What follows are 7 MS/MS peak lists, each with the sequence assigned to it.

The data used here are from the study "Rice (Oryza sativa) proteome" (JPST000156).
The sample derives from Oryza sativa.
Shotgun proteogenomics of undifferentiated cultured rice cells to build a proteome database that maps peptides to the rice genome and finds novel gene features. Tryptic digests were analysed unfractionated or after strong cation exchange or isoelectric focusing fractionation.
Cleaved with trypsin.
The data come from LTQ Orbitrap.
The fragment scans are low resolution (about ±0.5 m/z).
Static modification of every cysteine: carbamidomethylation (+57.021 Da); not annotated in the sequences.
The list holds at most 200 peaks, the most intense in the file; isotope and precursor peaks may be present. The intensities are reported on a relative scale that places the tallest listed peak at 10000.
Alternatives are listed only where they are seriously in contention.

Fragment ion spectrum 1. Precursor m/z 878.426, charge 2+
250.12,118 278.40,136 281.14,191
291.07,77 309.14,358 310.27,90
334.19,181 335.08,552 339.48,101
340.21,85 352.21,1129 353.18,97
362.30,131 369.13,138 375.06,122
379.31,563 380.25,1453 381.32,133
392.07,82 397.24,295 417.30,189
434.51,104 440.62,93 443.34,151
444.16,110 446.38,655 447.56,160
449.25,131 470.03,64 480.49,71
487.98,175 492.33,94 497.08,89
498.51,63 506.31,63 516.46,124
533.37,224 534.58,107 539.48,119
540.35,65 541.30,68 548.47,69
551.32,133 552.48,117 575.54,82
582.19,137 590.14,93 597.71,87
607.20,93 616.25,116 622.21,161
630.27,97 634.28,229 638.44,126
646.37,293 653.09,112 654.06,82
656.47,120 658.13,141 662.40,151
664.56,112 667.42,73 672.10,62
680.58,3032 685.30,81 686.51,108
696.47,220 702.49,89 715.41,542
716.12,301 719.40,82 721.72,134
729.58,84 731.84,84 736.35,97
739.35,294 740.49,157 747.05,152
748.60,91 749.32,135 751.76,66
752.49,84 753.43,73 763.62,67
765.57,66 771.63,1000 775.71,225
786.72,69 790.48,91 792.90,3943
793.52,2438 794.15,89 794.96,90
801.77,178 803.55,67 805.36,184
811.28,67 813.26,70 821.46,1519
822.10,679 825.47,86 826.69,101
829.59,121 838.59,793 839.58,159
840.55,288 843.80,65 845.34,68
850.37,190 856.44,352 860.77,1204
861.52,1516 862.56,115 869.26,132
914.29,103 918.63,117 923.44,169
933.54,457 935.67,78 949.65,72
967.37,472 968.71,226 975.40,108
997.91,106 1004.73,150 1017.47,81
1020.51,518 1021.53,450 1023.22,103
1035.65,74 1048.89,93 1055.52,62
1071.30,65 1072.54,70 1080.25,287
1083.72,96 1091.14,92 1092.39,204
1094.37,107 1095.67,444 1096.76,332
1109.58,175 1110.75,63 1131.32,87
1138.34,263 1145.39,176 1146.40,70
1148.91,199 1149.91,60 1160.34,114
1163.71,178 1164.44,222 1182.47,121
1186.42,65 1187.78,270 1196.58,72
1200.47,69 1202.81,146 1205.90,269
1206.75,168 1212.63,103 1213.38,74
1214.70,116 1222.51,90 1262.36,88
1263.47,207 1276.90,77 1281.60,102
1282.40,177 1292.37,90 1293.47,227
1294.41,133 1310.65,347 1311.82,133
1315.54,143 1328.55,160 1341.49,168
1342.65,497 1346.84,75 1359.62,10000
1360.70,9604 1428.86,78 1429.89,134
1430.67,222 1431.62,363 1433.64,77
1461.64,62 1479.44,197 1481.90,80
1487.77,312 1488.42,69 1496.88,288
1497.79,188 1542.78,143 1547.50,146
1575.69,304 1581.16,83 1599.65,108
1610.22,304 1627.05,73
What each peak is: 446.38 y3, 646.37 y5, 933.54 y7, 1020.51 y8, 1359.62 y12, 680.58 y12++, 1430.67 y13, 716.12 y13++, 1487.77 y14, 792.90 y15++, 821.46 y16++, 397.24 b5, 1310.65 b14, 1496.88 b15, 1187.78 y10-H2O, 1342.65 y12-NH3, 309.14 b4-NH3, 379.31 b5-H2O, 380.25 b5-NH3, 533.37 b7-H2O, 1092.39 b12-H2O, 1164.44 b13-NH3, 1293.47 b14-NH3, 381.32 b5-NH3 M+1, 447.56 y3 M+1, 1294.41 b14-NH3 M+1, 1311.82 b14 M+1, 1360.70 y12 M+1, 1497.79 b15 M+1
Top hit: NGPGAPGGQSWTAEWLK (confidence 99%)
PTMs: none
Explained intensity: 54%
Bonds covered: 10 of 16
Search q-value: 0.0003
Source protein: Probable L-ascorbate peroxidase 7, chloroplastic (APX7, Q7XJ02)
Position in protein: 269-285
Measured neutral mass: 1754.837 Da

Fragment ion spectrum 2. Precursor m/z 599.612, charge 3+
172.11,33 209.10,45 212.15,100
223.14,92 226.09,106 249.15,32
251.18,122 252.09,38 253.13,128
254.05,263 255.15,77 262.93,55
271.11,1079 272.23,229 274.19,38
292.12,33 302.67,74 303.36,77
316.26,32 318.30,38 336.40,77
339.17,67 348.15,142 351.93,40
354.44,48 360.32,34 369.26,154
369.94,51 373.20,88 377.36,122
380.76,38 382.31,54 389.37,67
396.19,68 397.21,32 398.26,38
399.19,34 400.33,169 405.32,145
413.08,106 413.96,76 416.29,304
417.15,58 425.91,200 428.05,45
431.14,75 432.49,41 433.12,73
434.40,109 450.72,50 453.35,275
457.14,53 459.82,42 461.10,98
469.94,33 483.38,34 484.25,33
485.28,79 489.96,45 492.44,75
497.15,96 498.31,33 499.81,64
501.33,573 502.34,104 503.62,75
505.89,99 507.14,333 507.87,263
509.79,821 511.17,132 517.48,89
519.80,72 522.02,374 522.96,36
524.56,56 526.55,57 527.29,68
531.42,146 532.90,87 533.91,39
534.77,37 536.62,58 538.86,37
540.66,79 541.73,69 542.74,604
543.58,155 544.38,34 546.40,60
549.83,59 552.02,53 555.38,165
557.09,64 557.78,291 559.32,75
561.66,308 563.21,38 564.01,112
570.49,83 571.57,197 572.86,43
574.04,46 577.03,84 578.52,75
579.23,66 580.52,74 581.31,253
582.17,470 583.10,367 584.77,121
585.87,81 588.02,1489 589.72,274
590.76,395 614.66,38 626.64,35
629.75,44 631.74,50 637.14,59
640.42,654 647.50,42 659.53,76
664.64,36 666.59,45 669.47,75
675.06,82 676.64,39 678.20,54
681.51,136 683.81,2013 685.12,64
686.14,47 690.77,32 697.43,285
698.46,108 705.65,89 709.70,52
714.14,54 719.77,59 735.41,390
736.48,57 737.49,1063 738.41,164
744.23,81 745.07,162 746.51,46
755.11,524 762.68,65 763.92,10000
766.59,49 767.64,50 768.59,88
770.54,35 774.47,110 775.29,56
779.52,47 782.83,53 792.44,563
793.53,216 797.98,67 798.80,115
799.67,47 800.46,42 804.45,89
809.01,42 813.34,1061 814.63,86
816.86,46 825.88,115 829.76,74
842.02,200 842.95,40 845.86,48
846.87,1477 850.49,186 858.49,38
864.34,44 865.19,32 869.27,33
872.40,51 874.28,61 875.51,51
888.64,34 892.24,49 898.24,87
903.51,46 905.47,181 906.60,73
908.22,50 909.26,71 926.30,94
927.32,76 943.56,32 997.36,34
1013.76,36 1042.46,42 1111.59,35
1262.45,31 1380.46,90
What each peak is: 416.29 y4, 453.35 y8++, 640.42 y11++, 683.81 y12++, 763.92 y13++, 813.34 y14++, 542.74 y14+++, 561.66 y15+++, 271.11 b3, 254.05 b3-NH3, 509.79 y9++ or y13+++, 417.15 y4 M+1
Top hit: NGVCSNFLCNSKPGDK (confidence 99%)
PTMs: only the fixed ones
Explained intensity: 44%
Bonds covered: 7 of 15
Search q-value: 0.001
Measured neutral mass: 1795.814 Da

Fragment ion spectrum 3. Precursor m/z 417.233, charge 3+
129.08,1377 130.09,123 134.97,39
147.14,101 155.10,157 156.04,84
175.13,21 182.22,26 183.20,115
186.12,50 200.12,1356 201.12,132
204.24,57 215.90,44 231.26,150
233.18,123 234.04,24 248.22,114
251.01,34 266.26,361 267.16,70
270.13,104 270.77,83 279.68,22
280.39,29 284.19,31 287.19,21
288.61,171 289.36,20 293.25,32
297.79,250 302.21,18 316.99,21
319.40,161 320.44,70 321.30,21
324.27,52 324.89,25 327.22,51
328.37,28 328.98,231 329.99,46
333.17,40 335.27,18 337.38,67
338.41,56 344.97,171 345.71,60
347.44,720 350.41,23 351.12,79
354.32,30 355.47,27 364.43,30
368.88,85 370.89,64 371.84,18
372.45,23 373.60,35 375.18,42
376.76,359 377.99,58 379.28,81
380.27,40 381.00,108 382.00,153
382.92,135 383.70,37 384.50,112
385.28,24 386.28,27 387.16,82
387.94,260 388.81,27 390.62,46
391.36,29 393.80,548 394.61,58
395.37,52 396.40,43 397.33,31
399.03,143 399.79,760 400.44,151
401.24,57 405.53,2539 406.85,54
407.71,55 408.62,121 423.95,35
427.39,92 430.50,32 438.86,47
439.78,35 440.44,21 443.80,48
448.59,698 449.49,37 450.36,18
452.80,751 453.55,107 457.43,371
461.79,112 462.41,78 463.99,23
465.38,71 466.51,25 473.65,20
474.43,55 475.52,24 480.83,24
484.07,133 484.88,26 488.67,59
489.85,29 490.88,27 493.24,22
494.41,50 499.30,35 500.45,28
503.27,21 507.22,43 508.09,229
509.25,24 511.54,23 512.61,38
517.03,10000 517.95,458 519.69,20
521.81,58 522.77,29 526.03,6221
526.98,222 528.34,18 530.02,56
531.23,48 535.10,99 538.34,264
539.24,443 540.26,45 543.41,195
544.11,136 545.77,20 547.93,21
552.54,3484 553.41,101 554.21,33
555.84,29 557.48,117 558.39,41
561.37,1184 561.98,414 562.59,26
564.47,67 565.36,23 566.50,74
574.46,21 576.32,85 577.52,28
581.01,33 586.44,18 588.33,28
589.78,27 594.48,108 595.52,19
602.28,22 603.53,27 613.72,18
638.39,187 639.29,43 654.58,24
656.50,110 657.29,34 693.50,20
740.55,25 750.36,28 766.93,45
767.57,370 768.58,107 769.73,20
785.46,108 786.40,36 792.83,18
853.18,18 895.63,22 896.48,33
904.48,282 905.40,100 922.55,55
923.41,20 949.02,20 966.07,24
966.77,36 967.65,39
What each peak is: 328.98 y5++, 457.43 y7++, 526.03 y8++, 200.12 b2, 297.79 b5++, 347.44 b6++, 552.54 b9++, 129.08 y1-H2O, 266.26 y2-H2O, 539.24 y4-H2O, 517.03 y8-H2O++, 540.26 y4-H2O M+1
Top hit: AKHKEVCLHK (confidence 99%)
PTMs: only the fixed ones
Explained intensity: 57%
Bonds covered: 5 of 9
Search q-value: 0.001
Measured neutral mass: 1248.677 Da

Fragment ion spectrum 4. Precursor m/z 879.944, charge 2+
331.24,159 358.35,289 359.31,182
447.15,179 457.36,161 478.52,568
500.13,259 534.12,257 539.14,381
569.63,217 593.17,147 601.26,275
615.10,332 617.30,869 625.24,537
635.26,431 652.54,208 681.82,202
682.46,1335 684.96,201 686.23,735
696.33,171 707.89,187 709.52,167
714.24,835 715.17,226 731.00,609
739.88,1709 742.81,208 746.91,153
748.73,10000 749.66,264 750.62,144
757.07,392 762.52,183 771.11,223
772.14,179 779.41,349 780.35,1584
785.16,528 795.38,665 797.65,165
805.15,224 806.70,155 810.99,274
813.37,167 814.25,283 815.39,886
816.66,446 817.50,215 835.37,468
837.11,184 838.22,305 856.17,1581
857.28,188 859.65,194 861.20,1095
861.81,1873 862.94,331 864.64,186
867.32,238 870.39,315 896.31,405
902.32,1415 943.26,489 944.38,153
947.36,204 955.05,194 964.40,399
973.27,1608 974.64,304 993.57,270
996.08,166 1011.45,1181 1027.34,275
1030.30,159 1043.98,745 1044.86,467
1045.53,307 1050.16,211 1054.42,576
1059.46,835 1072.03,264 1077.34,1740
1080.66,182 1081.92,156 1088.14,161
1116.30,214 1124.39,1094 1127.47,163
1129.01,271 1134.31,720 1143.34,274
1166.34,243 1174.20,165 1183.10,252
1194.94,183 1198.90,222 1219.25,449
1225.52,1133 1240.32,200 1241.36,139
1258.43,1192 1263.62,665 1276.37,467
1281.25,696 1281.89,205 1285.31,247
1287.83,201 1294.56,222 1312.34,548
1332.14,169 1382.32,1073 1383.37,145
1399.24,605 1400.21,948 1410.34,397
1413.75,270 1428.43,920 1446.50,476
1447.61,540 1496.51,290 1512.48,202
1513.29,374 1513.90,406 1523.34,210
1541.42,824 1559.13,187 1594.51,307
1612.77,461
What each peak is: 625.24 y5, 682.46 y6, 795.38 y7, 896.31 y8, 1011.45 y9, 1124.39 y10, 1225.52 y11, 1496.51 y14, 748.73 y14++, 534.12 b5, 635.26 b6, 964.40 b9, 1077.34 b10, 1134.31 b11, 1428.43 b13, 1541.42 b14, 1612.77 b15, 1294.56 y12-H2O, 739.88 y14-H2O++, 617.30 b6-H2O, 1059.46 b10-H2O, 1116.30 b11-H2O
Top hit: FDPSSTLDTIGFFIAK (confidence 99%)
PTMs: none
Explained intensity: 38%
Bonds covered: 11 of 15
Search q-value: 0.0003
Source protein: Nucleolar protein (OJ1484_G09.128, B9G0L2)
Position in protein: 566-581
Measured neutral mass: 1757.873 Da

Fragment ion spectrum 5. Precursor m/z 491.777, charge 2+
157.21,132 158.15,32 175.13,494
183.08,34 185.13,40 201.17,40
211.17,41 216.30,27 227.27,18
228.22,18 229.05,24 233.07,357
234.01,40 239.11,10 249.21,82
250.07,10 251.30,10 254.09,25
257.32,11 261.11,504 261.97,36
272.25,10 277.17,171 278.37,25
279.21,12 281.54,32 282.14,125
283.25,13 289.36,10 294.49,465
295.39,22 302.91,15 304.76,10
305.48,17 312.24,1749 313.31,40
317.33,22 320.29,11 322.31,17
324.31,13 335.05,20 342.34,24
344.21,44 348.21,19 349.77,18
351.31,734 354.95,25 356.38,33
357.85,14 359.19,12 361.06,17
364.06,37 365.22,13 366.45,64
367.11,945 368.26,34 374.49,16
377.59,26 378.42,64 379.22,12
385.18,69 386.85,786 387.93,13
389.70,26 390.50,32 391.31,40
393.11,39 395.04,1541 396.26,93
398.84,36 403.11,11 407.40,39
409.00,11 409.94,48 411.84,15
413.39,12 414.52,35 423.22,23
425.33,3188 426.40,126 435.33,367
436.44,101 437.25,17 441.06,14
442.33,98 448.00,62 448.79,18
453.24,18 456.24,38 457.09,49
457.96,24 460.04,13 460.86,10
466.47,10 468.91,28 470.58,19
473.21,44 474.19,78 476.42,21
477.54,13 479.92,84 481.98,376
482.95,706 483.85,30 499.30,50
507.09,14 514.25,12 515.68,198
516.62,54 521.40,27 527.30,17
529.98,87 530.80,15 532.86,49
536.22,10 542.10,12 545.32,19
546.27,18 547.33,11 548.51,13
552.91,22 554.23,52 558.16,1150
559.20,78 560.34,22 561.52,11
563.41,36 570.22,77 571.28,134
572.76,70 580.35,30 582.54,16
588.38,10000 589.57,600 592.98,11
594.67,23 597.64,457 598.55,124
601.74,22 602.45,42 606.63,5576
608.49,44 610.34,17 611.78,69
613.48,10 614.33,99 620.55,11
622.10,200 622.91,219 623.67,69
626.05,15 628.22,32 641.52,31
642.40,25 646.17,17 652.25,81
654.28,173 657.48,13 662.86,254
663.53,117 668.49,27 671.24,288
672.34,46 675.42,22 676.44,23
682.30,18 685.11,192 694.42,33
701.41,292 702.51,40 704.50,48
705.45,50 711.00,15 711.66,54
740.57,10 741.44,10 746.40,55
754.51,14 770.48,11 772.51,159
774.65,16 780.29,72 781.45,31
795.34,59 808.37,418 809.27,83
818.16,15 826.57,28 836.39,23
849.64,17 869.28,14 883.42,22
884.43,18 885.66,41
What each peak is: 175.13 y1, 312.24 y2, 425.33 y3, 588.38 y4, 701.41 y5, 351.31 y5++, 386.85 y6++, 395.04 b4, 558.16 b5, 671.24 b6, 808.37 b7, 367.11 a4, 482.95 p-H2O++, 426.40 y3 M+1, 559.20 b5 M+1, 589.57 y4 M+1, 672.34 b6 M+1, 702.51 y5 M+1, 809.27 b7 M+1
Top hit: [-17.0265]-QVAIYLHR (confidence 99%)
PTMs: cyclisation to pyroglutamate on the N-terminus
Explained intensity: 61%
Bonds covered: 6 of 7
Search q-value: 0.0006
Measured neutral mass: 981.539 Da

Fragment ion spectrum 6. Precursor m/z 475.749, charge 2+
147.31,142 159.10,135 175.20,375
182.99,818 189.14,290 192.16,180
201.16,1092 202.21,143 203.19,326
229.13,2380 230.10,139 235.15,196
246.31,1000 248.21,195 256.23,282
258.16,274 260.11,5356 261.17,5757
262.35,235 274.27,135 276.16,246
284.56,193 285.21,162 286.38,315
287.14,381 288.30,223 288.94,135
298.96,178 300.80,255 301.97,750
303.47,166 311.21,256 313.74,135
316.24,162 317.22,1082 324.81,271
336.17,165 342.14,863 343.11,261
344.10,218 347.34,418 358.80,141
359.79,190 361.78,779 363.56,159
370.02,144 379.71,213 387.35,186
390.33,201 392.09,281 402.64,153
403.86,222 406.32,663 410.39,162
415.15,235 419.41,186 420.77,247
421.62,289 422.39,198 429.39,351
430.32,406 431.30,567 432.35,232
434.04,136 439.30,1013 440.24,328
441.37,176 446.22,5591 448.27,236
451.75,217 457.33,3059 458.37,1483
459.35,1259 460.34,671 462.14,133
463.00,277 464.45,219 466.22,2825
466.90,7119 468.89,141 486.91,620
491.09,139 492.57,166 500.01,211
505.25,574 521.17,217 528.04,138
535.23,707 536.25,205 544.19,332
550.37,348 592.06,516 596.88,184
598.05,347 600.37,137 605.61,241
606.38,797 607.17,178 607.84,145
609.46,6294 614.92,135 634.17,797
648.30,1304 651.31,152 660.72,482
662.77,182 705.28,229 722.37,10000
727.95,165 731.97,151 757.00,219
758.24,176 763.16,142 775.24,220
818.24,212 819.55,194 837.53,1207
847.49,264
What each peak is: 175.20 y1, 246.31 y2, 317.22 y3, 446.22 y4, 609.46 y5, 722.37 y6, 837.53 y7, 229.13 b2, 342.14 b3, 505.25 b4, 201.16 a2, 466.90 p-H2O++
Top hit: IDLYEAAR (confidence 99%)
PTMs: none
Explained intensity: 44%
Bonds covered: 7 of 7
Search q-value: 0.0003
Source protein: Aspartate carbamoyltransferase, chloroplastic (PYRB, Q9LD61)
Position in protein: 293-300
Measured neutral mass: 949.483 Da

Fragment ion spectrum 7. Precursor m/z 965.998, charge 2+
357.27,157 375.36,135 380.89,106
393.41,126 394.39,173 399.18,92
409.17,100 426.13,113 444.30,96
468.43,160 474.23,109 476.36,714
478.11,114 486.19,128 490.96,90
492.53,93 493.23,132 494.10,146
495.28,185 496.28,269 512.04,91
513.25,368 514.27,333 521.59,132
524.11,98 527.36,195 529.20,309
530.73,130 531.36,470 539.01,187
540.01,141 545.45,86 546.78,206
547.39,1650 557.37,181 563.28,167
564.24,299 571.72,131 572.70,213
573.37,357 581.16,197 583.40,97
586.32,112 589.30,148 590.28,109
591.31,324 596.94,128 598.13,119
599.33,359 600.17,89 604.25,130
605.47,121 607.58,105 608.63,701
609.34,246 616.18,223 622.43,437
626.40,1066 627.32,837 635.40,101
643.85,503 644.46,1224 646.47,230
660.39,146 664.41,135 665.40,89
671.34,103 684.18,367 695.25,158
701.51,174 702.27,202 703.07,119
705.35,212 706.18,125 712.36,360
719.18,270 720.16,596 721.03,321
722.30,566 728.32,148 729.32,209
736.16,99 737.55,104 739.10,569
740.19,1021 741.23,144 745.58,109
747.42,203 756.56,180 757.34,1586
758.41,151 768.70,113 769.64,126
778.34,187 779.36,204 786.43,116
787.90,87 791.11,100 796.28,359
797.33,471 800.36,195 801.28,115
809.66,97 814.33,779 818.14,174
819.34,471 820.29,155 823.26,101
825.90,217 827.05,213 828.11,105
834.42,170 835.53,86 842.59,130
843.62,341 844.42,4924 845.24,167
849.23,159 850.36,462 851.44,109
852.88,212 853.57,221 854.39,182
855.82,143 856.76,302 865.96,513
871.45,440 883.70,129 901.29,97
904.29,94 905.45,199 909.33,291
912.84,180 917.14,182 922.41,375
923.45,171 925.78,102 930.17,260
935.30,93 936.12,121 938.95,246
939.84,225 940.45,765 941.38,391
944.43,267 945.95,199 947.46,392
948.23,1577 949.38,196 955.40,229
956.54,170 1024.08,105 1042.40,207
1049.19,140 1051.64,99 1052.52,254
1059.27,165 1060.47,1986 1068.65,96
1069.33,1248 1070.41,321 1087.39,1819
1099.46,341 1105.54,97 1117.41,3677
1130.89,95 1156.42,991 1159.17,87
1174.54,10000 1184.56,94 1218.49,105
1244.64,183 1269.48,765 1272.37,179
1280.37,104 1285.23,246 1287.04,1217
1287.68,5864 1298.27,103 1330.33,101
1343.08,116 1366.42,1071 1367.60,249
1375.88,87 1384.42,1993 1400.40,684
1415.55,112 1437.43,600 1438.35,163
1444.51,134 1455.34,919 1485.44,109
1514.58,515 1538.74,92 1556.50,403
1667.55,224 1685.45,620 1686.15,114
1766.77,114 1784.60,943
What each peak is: 476.36 y4, 547.39 y5, 646.47 y6, 747.42 y7, 844.42 y8, 1060.47 y10, 1117.41 y11, 1174.54 y12, 1287.68 y13, 865.96 y17++, 757.34 b7, 814.33 b8, 871.45 b9, 1087.39 b11, 1384.42 b14, 1784.60 b18, 529.20 y5-H2O, 955.40 y9-H2O, 1042.40 y10-H2O, 1099.46 y11-H2O, 513.25 b5-H2O, 626.40 b6-H2O, 740.19 b7-NH3, 796.28 b8-H2O, 797.33 b8-NH3, 940.45 b10-H2O, 1069.33 b11-H2O, 1366.42 b14-H2O, 616.18 a6, 644.46 y13++ or b6, 1156.42 y12-H2O or a12, 741.23 b7-NH3 M+1, 758.41 b7 M+1, 845.24 y8 M+1, 956.54 y9-H2O M+1
Top hit: ISSENILGGSEPTVATEVK (confidence 99%)
PTMs: none
Explained intensity: 56%
Bonds covered: 11 of 18
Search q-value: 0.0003
Measured neutral mass: 1929.981 Da